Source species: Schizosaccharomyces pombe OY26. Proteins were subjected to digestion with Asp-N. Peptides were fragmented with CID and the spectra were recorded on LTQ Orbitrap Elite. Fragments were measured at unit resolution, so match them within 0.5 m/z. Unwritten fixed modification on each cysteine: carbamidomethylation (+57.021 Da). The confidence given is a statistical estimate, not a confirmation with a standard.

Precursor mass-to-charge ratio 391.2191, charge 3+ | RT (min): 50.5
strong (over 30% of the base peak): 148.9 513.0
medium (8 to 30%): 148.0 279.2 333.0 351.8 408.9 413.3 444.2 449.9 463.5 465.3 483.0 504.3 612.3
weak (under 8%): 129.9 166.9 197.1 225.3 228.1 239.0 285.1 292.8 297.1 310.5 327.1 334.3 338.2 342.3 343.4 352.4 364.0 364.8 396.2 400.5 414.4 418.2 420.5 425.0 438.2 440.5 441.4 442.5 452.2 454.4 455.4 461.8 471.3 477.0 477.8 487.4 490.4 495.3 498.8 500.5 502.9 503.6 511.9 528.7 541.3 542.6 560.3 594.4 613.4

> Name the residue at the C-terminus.
Glutamate (E).

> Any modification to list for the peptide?
No, nothing to report.

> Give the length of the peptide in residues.
11 residues in total.

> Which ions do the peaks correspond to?
148.0: y1 +E, 560.3: y5, 444.2: y8++ +RAV, 612.3: b6, 463.5: b9++ +KNA, 513.0: b10++ +V, 613.4: b6 isotope

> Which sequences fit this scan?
{"DGLRAVKNAVE": "high, 99%"}

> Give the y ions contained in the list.
y1, y5 and y8.

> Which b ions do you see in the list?
b6, b9 and b10.

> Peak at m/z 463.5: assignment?
The ion observed at m/z 463.5 is b9++. It represents the first 9 residues (DGLRAVKNA), charge 2+.

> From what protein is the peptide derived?
T-complex protein 1 subunit zeta (cct6, O94515), residues 392 to 402.